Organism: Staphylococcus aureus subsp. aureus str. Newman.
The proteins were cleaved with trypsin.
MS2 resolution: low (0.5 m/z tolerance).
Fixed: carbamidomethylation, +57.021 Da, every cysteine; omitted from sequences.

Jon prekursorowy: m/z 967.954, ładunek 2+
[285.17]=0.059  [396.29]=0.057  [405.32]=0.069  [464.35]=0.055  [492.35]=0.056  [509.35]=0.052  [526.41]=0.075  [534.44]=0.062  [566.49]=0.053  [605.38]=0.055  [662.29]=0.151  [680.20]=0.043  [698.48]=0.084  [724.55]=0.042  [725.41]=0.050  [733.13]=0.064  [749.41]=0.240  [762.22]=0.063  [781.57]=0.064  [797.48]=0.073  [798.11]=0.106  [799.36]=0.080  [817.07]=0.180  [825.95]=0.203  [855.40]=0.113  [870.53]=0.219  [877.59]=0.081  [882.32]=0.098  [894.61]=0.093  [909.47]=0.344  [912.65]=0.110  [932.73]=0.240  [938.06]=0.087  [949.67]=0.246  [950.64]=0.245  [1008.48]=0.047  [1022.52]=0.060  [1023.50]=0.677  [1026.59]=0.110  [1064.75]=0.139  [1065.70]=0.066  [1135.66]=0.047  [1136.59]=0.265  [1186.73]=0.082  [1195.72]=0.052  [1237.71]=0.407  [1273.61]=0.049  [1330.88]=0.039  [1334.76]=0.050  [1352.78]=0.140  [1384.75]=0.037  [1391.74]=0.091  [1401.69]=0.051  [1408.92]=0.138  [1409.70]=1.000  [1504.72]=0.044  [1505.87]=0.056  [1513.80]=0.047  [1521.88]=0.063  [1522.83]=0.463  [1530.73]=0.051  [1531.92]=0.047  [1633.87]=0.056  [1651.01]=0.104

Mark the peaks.
ion	m/z
y(3) +SYK(+8.01)	405.32
y(4) +E	534.44
y(5) +A	605.38
y(6) +G	662.29
y(7) +S	749.41
y(8) +C	909.47
y(9) +N	1023.50
y(10) +L	1136.59
y(11) +T	1237.71
y(12) +D	1352.78
y(13) +G	1409.70
y(14) +L	1522.83
y(15) +Q	1651.01
y(15)^2	825.95
b(3) +NGL	285.17
b(5) +QL	526.41
b(7) +GD	698.48
b(9) +TL	912.65
b(10) +N	1026.59
b(11) +C	1186.73
b(12) +S	1273.61
b(13) +G	1330.88
b(14) +A	1401.69
b(15) +E	1530.73
y(12)-H2O	1334.76
y(13)-H2O	1391.74
y(14)-H2O	1504.72
y(14)-NH3	1505.87
y(15)-NH3	1633.87
y(15)-H2O^2	817.07
b(4)-NH3	396.29
b(5)-NH3	509.35
b(6)-NH3	566.49
b(8)-H2O	781.57
b(9)-H2O	894.61
b(10)-H2O	1008.48
b(14)-NH3	1384.75
b(15)-NH3	1513.80
b(15) 13C	1531.92

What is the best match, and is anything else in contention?
NGLQLGDTLNCSGAESYK(+8.01) [0.99]

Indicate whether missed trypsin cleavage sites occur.
No.

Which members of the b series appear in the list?
b3, b5, b7, b9, b10, b11, b12, b13, b14 and b15.

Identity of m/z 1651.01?
The m/z 1651.01 peak is y(15), meaning the last 15 residues (QLGDTLNCSGAESYK), charge 1+.